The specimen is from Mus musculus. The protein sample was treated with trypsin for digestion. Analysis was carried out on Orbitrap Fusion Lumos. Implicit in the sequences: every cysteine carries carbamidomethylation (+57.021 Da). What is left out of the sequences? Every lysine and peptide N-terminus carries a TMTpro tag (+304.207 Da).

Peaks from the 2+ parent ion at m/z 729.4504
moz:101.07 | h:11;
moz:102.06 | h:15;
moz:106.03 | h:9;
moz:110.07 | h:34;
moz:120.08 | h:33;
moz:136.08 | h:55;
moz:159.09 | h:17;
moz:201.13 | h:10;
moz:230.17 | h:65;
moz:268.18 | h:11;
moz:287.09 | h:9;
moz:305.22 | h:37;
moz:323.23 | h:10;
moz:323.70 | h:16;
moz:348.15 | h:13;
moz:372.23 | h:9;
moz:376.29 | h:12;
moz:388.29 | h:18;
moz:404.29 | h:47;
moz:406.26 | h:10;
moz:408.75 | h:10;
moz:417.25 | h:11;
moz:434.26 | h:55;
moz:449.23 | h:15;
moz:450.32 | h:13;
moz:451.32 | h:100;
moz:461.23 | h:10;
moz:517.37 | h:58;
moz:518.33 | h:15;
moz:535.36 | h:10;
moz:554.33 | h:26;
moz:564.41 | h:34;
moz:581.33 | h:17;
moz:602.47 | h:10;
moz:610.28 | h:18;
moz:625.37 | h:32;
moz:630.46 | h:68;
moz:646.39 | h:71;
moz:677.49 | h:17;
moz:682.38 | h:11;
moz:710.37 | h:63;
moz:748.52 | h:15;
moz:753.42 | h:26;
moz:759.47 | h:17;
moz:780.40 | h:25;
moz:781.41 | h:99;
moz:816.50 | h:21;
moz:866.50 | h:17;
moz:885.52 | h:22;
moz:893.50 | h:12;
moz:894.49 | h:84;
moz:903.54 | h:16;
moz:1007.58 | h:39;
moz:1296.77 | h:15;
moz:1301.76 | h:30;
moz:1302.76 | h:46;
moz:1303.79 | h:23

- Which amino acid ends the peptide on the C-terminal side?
  K = lysine.

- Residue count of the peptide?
  The peptide is 7 residues long.

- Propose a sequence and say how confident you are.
  EFEALIK [0.98]

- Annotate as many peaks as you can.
  102.06 is immonium E; 120.08 is immonium F; 305.22 is whole tag; 406.26 is a1; 434.26 is b1; 451.32 is y1; 564.41 is y2; 581.33 is b2; 677.49 is y3; 682.38 is a3; 710.37 is b3; 748.52 is y4; 753.42 is a4; 781.41 is b4; 866.50 is a5; 894.49 is b5; 1007.58 is b6

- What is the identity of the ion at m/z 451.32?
  The m/z 451.32 peak is y1, meaning the last residue (K), charge 1+.

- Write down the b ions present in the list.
  b1, b2, b3, b4, b5 and b6.

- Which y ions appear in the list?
  y1, y2, y3 and y4.